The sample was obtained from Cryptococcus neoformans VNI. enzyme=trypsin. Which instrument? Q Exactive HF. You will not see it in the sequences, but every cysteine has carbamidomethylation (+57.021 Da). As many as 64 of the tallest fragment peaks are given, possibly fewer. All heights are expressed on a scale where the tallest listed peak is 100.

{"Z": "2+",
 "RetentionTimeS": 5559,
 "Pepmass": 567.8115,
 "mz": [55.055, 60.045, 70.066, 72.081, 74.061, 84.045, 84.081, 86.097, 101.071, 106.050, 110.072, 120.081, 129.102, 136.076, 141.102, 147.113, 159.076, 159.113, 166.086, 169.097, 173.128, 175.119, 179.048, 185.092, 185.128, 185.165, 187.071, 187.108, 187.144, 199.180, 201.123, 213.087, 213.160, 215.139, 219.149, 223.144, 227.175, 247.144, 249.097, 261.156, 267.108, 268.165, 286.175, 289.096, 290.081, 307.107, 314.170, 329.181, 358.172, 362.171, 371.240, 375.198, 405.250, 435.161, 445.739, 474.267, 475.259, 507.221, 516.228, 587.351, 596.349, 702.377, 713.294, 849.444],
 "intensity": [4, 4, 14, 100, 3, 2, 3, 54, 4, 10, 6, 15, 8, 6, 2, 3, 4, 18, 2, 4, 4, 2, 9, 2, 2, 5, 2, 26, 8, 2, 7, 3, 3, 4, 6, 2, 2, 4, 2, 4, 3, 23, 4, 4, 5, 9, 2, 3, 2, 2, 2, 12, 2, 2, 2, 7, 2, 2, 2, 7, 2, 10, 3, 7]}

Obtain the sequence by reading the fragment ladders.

Neutral precursor mass: 1133.608 Da, from m/z 567.8115 at charge 2+.

Starting from water plus a proton (19.018), the y series reads from the C-terminus:
y1 147.113: +128.095 = K
y2 261.156: +114.043 = N
y3 375.198: +114.042 = N
y4 474.267: +99.069 = V
y5 587.351: +113.084 = L/I
y6 702.377: +115.026 = D
y7 849.444: +147.067 = F
Last y ion to MH+: 285.17 = a gap of unknown composition

Starting from a proton (1.007), the b series reads from the N-terminus:
b2 187.108: +186.101 = perhaps S + V (order unknown)
b3 286.175: +99.067 = V

What the steps support is {186.101}VFDLVNNK; they leave the rest open. Any L could be I.

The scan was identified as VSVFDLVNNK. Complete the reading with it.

VS accounts for the 186.101 gap (calc. 186.100).
Its calculated mass is 1133.608 Da, and the precursor gives 1133.608.

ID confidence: 99%
Matched peaks:
147.113  y1
261.156  y2
375.198  y3
474.267  y4
587.351  y5
702.377  y6
849.444  y7
187.108  b2
286.175  b3
129.102  y1-H2O
358.172  y3-NH3
169.097  b2-H2O
268.165  b3-H2O
159.113  a2
185.165  internal LV-CO
213.160  internal LV
219.149  internal VF-CO
247.144  internal VF
362.171  internal VFD
60.045  imm(S)
72.081  imm(V)
84.081  imm(K-NH3)
86.097  imm(L/I)
120.081  imm(F)